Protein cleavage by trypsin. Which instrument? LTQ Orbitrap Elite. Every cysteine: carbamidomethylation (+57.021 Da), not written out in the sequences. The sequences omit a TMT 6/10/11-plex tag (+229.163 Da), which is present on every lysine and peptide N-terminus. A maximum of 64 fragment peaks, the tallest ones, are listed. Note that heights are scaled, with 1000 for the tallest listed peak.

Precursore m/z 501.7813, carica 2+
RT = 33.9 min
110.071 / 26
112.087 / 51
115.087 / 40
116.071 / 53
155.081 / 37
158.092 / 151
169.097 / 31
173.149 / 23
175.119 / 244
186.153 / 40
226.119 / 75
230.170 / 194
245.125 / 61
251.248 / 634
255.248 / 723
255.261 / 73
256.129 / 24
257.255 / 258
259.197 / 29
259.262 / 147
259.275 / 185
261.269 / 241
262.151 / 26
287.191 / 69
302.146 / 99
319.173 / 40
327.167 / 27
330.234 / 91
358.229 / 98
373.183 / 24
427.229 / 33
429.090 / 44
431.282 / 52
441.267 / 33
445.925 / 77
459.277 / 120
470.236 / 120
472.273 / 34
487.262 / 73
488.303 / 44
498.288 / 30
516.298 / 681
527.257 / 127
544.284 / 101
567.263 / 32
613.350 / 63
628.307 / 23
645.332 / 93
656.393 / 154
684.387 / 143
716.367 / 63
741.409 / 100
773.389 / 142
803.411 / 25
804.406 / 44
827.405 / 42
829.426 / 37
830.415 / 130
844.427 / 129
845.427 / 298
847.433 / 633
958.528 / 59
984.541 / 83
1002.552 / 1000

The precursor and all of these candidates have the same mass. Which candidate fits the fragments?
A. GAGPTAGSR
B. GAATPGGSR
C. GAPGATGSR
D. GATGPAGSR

D, that is, GATGPAGSR.

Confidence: very high
Interpreted peaks: 1002.552 [parent], 516.298 [b4], 175.119 [y1], 230.170 [tag ion], 656.393 [a6], 158.092 [y1-NH3], 684.387 [b6], 527.257 [y6-NH3], 470.236 [y5-NH3], 459.277 [b3], 544.284 [y6], 741.409 [b7], 302.146 [y3-NH3], 358.229 [b2], 645.332 [y7], 330.234 [a2], 226.119 [int GPA], 487.262 [y5], 287.191 [b1], 613.350 [b5], 716.367 [y8], 245.125 [y2-NH3], 431.282 [a3], 112.087 [immonium R-NH3], 488.303 [a4], 319.173 [y3], 441.267 [b3-H2O], 498.288 [b4-H2O], 259.197 [a1], 327.167 [int ATGP], 262.151 [y2], 256.129 [int TGP], 373.183 [y4-NH3], 628.307 [y7-NH3]